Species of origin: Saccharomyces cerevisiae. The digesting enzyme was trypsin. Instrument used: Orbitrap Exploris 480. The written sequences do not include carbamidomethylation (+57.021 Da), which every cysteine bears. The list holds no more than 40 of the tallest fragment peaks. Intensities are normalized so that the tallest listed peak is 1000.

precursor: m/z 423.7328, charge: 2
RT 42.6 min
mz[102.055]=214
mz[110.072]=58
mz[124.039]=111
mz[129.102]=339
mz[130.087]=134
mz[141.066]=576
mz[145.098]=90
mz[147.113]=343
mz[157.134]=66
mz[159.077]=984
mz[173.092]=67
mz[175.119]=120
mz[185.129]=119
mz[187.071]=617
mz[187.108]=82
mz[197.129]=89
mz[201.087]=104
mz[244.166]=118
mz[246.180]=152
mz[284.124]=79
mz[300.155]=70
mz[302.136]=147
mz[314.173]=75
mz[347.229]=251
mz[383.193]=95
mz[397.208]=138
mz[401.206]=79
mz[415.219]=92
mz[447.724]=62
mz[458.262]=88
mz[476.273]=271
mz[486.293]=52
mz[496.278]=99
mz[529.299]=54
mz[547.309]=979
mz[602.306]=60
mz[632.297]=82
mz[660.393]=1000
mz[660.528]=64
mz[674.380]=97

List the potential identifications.
  GELAETVK	high

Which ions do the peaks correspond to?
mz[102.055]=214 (immonium E)
mz[110.072]=58 (none)
mz[124.039]=111 (none)
mz[129.102]=339 (y1-18)
mz[130.087]=134 (y1-17)
mz[141.066]=576 (none)
mz[145.098]=90 (none)
mz[147.113]=343 (y1)
mz[157.134]=66 (int LA-28)
mz[159.077]=984 (a2)
mz[173.092]=67 (int AE-28)
mz[175.119]=120 (none)
mz[185.129]=119 (int LA)
mz[187.071]=617 (b2)
mz[187.108]=82 (none)
mz[197.129]=89 (none)
mz[201.087]=104 (int AE)
mz[244.166]=118 (none)
mz[246.180]=152 (y2)
mz[284.124]=79 (int AET-18)
mz[300.155]=70 (b3)
mz[302.136]=147 (int AET)
mz[314.173]=75 (int ELA)
mz[347.229]=251 (y3)
mz[383.193]=95 (none)
mz[397.208]=138 (none)
mz[401.206]=79 (int AETV)
mz[415.219]=92 (parent-17^2+)
mz[447.724]=62 (none)
mz[458.262]=88 (y4-18)
mz[476.273]=271 (y4)
mz[486.293]=52 (none)
mz[496.278]=99 (none)
mz[529.299]=54 (y5-18)
mz[547.309]=979 (y5)
mz[602.306]=60 (none)
mz[632.297]=82 (none)
mz[660.393]=1000 (y6)
mz[660.528]=64 (none)
mz[674.380]=97 (none)

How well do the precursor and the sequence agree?
The theoretical m/z is 423.7320, which gives an error of +1.9 ppm.

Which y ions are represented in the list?
y1, y2, y3, y4, y5 and y6.